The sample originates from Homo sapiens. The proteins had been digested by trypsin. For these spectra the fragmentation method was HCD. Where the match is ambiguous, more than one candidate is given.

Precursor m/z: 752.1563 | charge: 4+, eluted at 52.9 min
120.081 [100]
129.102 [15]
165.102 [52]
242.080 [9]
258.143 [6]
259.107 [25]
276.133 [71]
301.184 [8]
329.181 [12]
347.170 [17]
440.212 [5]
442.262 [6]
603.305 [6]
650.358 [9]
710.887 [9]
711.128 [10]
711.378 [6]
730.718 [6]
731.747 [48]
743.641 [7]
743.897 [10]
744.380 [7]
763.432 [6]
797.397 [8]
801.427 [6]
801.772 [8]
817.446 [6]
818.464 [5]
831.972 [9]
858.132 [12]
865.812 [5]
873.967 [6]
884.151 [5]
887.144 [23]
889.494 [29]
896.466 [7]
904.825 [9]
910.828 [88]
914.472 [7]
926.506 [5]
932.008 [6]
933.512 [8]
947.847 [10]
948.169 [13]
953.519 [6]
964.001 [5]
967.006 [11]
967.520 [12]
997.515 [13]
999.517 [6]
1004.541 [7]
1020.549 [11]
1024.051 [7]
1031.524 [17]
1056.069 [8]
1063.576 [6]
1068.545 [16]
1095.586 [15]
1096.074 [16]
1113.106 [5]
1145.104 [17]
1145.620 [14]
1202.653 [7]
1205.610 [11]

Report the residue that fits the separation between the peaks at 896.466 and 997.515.
Delta = 101.049; match: threonine (T) (residue mass 101.048).

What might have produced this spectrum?
1. FQASGLIVKEWNSVKLHATVM[+15.9949]NTLFR [almost certain, 99%]

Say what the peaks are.
120.081 = Imm-F, 910.828 = y24+++, 276.133 = b2, 259.107 = b2-NH3, 887.144 = y23+++, 1145.104 = y19++, 1031.524 = y17++, 347.170 = b3, 1068.545 = y9, 1095.586 = y18++, 997.515 = y8, 858.132 = y22+++, 329.181 = int(NTL), 967.006 = y16++, 1205.610 = y10, 650.358 = y5, 797.397 = y6, 933.512 = y8-CH4SO, 896.466 = y7, 603.305 = y10++, 730.718 = y18+++, 953.519 = y25+++, 1063.576 = y18-CH4SO++, 801.427 = y20+++, 258.143 = int(KE), 873.967 = y15++, 1113.106 = y19-CH4SO++

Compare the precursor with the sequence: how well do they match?
Error in ppm: +0.1 (calculated m/z 752.1562).

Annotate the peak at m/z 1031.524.
That's y17++ at m/z 1031.524, in other words the last 17 residues (EWNSVKLHATVMNTLFR), charge 2+.

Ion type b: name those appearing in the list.
b2 and b3.

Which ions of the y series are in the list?
y5, y6, y7, y8, y9, y10, y15, y16, y17, y18, y19, y20, y22, y23, y24 and y25.